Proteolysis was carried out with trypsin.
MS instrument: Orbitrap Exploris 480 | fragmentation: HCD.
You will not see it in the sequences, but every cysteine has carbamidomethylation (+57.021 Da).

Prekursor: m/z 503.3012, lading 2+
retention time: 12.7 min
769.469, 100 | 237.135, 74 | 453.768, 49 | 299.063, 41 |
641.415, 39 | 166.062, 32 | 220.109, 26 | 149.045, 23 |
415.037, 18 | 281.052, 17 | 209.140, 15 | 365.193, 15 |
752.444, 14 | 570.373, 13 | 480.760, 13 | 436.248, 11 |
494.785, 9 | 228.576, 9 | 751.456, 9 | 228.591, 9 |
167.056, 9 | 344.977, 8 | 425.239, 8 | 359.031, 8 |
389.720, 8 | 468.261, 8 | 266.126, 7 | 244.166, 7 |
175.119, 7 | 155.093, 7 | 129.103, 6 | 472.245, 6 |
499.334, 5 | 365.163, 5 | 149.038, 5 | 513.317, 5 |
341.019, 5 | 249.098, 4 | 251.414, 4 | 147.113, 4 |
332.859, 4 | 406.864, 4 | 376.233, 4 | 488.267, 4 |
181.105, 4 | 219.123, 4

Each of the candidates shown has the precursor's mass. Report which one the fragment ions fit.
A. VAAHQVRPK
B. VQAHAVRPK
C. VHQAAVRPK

C, namely VHQAAVRPK. The counts of b and y ions that match are 4 for A, 5 for B and 9 for C.

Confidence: 99%
Peak identities: 769.469 y7; 237.135 b2; 453.768 y8^2; 641.415 y6; 209.140 a2; 365.193 b3; 752.444 y7-NH3; 570.373 y5; 494.785 precursor-NH3^2; 266.126 HQ internal; 244.166 y2; 129.103 y1-H2O; 499.334 y4; 147.113 y1; 219.123 b2-H2O